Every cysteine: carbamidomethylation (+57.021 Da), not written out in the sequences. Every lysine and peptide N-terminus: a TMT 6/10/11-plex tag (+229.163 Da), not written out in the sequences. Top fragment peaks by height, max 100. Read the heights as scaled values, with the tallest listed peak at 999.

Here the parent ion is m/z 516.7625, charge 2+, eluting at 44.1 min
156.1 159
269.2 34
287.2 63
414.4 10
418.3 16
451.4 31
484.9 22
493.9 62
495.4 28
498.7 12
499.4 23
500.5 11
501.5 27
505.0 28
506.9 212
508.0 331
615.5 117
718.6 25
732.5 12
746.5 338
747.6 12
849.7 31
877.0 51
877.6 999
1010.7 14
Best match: ALSNMMH
Certainty: 99%
Not ruled out: none in contention
Modifications: only the fixed ones
Bonds covered: 5 of 6
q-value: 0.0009
Protein match: Troponin T, cardiac muscle (Tnnt2, P50752)
Peak identities: 156.1: y1+ | 287.2: y2+ | 418.3: y3+ | 414.4: b2+ | 501.5: b3+ | 615.5: b4+ | 746.5: b5+ | 877.6: b6+ | 269.2: y2-H2O+ | 718.6: a5+ | 849.7: a6+ | 508.0: p-H2O++ | 747.6: b5+ isotope

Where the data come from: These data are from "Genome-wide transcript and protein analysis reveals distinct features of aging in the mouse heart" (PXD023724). Source organism: Mus musculus. Sample conditions: strain: Diversity Outbred; material: heart; mixed in run: 10 mice of ages 6, 12 and 18 months, both sexes. Protease used: trypsin. Instrument: Orbitrap Fusion; fragmentation: CID. Expect fragment mass errors of up to 0.5 m/z.